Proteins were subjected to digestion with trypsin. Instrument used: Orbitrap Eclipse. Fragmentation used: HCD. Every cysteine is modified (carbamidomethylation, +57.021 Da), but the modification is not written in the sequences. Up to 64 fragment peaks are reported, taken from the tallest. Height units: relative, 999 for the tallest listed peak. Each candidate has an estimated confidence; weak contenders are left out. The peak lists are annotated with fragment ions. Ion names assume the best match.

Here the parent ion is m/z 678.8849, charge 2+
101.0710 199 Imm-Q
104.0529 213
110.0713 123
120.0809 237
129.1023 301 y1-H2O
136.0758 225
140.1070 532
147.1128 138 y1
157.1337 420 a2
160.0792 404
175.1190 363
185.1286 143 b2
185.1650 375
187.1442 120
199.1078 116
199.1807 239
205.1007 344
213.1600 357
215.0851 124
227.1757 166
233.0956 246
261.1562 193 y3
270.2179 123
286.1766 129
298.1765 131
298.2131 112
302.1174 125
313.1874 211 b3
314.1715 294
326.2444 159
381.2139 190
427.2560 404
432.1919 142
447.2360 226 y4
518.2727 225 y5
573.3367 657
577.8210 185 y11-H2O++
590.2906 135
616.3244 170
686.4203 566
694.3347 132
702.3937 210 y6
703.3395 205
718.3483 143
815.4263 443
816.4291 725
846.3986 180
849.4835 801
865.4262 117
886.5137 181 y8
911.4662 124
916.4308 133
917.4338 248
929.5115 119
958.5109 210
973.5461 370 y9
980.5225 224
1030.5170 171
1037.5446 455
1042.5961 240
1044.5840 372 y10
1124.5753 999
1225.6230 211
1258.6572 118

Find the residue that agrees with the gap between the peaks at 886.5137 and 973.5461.
The gap comes to 87.0324. The residue that fits is serine (S), residue mass 87.0320.

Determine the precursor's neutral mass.
Mass (neutral) 1355.755 Da, computed as (m/z − 1.00728) × 2.

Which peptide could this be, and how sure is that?
ALQASALK(+56.03)AWGGK
Confidence: 0.90

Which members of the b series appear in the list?
b2 and b3.